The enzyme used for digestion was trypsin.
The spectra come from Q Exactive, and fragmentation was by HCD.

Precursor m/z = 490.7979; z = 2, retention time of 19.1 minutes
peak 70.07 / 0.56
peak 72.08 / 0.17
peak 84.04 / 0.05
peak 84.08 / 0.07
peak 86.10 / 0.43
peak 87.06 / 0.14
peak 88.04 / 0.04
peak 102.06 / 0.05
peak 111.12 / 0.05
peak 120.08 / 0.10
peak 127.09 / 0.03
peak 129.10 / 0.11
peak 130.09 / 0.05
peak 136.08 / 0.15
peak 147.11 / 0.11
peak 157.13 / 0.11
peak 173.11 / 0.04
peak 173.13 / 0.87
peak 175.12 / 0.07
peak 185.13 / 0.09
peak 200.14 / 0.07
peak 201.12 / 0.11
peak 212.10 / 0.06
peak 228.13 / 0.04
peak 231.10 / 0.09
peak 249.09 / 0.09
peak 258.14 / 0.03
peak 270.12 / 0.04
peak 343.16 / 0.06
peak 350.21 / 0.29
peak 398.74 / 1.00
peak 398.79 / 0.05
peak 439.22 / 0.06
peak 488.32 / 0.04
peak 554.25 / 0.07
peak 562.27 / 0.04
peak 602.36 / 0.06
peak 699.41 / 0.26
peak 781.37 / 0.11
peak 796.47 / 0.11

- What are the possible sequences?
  {"LAPPNLTVR": "secure, 99%"}

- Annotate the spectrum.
  y(1) 175.12; y(4) 488.32; y(5) 602.36; y(6) 699.41; y(6)++ 350.21; y(7) 796.47; y(7)++ 398.74; b(2) 185.13; a(2) 157.13; int(TV-CO) 173.13; int(NL-CO) 200.14; int(TV) 201.12; int(PN) 212.10; int(NL) 228.13; imm(P) 70.07; imm(V) 72.08; imm(L/I) 86.10; imm(N) 87.06

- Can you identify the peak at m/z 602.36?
  m/z 602.36 is identified as y(5), representing the last 5 residues (NLTVR), charge 1+.